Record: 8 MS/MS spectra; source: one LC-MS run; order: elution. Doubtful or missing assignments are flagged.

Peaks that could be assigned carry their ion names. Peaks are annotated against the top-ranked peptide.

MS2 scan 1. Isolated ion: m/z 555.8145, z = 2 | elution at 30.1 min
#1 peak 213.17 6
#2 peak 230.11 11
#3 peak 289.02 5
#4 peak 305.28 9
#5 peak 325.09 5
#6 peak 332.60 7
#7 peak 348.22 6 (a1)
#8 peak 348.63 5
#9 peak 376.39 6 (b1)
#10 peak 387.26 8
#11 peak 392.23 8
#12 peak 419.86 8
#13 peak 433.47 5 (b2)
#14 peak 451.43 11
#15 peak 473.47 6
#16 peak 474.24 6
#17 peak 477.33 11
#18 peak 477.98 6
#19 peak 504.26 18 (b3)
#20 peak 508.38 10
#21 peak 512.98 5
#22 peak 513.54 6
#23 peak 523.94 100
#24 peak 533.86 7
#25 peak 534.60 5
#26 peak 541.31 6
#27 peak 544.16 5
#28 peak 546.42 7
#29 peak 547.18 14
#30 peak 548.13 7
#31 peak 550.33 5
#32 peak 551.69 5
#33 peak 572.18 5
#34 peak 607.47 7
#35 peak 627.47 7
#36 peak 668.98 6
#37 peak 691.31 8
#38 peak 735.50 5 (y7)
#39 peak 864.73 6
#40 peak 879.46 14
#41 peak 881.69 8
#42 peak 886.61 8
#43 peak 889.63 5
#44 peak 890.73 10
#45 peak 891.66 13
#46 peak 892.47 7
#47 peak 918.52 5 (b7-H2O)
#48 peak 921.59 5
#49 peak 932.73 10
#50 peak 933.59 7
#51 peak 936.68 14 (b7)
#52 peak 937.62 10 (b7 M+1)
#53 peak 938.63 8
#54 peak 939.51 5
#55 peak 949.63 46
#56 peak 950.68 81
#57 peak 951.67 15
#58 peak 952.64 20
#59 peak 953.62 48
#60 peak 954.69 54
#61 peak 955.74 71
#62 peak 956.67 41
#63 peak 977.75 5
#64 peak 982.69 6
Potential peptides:
1. [+304.2071]-AGAEGFVR - possible

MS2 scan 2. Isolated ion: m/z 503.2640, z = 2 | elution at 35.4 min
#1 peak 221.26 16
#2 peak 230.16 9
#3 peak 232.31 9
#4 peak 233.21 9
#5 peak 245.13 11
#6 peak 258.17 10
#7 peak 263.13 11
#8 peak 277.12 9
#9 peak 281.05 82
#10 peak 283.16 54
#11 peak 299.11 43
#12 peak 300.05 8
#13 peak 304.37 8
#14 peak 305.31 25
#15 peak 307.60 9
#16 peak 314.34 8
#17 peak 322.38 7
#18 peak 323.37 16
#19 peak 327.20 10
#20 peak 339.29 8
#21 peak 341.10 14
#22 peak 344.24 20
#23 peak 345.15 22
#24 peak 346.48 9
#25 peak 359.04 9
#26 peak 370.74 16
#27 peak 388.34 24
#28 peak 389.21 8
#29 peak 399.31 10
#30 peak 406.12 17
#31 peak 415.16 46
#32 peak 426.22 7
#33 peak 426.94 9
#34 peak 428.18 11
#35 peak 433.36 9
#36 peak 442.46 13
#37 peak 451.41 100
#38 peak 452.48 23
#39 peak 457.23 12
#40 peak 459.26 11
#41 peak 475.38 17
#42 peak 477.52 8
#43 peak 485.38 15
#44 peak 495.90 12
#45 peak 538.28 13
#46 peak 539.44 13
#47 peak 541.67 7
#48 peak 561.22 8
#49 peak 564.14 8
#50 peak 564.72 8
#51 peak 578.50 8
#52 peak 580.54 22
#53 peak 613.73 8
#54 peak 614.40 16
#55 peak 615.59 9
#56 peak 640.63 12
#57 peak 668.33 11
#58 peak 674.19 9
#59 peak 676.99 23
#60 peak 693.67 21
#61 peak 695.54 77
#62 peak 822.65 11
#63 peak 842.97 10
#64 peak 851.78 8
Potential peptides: unknown

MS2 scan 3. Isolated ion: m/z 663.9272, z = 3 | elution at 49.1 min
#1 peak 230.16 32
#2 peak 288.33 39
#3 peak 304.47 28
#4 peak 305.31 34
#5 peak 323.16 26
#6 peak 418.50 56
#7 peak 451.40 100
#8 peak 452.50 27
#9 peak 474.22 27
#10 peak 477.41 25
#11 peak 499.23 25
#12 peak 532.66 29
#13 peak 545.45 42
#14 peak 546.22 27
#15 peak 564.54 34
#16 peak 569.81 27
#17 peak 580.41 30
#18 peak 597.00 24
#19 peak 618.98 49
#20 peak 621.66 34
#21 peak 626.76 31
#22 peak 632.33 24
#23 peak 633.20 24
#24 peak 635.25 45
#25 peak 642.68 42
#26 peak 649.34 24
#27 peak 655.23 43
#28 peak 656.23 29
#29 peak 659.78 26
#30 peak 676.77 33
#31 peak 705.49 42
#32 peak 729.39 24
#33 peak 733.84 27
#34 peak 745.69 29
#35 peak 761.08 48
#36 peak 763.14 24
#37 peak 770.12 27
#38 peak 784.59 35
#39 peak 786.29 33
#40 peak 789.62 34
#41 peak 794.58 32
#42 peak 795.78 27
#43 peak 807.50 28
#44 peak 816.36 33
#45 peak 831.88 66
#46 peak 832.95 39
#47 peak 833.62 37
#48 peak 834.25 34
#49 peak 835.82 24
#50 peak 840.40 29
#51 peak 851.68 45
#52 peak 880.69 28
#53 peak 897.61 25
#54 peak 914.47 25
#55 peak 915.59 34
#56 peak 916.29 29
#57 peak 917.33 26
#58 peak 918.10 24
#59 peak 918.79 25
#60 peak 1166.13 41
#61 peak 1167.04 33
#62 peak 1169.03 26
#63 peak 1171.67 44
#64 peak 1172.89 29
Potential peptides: no peptide assigned

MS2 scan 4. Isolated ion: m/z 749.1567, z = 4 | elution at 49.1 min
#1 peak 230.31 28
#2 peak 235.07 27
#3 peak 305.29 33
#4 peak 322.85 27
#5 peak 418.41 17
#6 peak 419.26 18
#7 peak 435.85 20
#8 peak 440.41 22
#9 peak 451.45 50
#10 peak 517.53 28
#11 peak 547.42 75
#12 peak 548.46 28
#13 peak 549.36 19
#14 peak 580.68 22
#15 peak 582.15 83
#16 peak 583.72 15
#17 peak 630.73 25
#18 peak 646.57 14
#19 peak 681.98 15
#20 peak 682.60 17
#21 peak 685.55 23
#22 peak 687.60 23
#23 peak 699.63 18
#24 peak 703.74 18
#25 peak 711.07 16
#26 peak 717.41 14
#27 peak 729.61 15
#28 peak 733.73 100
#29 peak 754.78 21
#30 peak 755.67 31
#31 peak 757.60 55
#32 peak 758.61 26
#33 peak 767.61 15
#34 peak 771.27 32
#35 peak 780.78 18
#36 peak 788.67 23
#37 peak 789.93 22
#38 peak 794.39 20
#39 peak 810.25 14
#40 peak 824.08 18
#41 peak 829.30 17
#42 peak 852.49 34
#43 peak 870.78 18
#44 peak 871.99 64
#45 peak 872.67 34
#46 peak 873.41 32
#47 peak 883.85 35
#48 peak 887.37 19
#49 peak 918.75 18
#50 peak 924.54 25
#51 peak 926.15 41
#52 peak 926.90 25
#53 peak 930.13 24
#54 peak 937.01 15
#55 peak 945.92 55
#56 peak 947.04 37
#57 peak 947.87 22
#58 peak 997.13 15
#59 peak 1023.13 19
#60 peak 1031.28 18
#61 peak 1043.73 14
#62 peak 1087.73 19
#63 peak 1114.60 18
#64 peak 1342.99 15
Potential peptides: none found

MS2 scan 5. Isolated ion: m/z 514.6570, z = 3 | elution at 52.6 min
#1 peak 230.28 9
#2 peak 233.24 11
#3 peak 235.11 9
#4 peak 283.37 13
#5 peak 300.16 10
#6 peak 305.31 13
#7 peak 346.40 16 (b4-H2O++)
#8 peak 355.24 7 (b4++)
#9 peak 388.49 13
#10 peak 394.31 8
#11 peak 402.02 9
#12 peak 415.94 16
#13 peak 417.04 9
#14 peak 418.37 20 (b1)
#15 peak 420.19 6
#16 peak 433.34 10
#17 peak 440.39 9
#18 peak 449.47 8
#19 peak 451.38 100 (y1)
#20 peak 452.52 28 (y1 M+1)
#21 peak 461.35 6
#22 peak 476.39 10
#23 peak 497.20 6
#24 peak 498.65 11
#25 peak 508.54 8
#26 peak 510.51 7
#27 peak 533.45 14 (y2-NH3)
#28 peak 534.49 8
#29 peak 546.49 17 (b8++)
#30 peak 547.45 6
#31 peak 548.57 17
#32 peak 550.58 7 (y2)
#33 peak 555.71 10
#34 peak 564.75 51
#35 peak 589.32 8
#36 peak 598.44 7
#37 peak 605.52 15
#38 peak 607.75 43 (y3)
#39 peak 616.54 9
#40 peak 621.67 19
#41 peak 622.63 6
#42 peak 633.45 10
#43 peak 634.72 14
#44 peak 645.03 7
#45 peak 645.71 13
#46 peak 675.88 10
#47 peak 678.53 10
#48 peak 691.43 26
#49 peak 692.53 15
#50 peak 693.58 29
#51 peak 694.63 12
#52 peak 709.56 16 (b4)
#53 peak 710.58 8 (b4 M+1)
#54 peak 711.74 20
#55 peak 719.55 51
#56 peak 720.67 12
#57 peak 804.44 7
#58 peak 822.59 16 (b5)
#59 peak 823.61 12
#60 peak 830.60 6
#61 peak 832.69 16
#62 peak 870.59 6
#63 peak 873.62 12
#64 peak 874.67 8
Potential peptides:
1. [+304.2071]-LM[+15.9949]GSILGVK[+304.2071] - probable
Formula: C57[13C]14H126N12[15N]4O18S
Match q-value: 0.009
Residues the ladder does not order: M2-S4

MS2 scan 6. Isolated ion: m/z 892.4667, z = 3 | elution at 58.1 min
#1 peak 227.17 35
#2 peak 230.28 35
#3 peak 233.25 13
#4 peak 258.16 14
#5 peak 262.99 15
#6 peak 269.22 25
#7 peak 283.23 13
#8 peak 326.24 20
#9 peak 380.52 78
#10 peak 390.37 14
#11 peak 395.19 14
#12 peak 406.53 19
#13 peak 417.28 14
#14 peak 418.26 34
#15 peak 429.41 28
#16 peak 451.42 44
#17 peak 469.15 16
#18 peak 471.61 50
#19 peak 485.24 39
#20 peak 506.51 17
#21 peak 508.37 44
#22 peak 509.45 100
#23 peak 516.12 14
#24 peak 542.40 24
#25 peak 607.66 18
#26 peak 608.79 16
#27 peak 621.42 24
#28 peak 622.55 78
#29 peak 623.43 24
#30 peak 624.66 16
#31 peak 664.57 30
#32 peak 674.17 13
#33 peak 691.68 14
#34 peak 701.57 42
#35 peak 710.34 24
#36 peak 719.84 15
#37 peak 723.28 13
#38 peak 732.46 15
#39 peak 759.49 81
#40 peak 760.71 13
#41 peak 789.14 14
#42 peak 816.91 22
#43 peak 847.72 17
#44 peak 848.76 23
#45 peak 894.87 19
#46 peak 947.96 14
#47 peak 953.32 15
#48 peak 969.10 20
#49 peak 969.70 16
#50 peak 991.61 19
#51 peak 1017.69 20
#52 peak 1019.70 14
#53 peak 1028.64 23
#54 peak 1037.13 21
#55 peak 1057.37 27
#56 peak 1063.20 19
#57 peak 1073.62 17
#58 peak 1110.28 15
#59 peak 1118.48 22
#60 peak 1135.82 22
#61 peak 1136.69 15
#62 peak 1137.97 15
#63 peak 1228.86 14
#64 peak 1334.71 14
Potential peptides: unassigned

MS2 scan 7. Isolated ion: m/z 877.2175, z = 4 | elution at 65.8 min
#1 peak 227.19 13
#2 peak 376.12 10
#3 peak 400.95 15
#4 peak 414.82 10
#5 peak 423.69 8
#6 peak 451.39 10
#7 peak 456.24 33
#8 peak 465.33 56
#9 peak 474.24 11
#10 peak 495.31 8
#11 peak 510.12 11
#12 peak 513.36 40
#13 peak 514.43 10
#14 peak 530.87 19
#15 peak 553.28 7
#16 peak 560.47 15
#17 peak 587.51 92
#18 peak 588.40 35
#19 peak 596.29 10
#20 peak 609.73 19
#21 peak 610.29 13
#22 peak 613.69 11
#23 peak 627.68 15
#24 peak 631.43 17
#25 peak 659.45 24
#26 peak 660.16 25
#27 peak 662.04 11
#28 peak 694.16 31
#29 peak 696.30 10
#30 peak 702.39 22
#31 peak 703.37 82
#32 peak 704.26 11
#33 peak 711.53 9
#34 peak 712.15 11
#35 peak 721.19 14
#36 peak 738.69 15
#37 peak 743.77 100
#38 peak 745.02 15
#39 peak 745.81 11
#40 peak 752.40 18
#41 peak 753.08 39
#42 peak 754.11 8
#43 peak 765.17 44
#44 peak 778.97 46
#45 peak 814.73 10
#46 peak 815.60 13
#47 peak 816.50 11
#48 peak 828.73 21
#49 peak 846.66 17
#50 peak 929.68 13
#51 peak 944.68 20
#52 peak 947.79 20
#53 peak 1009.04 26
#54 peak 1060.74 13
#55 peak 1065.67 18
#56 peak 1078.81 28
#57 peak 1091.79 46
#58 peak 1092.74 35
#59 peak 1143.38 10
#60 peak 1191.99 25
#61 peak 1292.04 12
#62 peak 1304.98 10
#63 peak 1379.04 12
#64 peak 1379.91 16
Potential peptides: unidentified

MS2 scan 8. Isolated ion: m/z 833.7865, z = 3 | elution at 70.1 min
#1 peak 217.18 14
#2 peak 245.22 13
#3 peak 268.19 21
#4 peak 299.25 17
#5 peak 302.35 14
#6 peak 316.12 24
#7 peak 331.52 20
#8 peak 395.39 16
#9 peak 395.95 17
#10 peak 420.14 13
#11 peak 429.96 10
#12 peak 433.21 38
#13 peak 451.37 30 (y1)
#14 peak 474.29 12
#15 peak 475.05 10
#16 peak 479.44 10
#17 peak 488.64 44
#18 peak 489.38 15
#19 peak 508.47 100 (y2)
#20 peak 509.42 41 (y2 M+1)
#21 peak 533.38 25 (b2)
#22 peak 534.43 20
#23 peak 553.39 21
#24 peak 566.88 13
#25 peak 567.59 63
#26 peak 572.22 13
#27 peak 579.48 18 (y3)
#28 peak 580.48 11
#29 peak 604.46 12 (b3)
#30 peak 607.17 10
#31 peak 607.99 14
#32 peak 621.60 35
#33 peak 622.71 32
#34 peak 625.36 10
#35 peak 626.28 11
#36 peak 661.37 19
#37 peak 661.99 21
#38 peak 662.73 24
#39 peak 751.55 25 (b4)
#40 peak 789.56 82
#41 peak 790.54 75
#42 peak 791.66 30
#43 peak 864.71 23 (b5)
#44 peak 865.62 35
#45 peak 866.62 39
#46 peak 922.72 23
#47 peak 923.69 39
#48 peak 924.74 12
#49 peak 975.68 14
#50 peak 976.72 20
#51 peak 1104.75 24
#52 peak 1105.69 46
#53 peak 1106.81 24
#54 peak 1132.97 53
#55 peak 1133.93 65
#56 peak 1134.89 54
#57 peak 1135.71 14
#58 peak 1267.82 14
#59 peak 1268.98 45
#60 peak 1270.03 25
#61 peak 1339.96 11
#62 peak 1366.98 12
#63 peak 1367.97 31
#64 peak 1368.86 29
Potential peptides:
1. [+304.2071]-LDAFIYDAAVLNYM[+15.9949]AGK[+304.2071] - likely

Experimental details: The sample was sourced from Mus musculus. The study compares seven quantitative proteomics strategies (label-free DDA, BoxCar, DIA, and several TMTpro methods including MS2, SPS-MS3, real-time search and complementary ion quantification) on cerebellum from wild type and Fmr1 knockout mice, a model of Fragile X Syndrome. Four biological replicates per genotype, each pooled from three mice, were prepared. In TMT runs all samples of both genotypes are multiplexed in one run. Experimental condition: material: cerebellum; tmt mix: wild type and Fmr1 knockout. Enzymatic digestion was performed using trypsin. Spectra from Orbitrap Eclipse, fragmentation method HCD. Expect fragment mass errors of up to 0.5 m/z.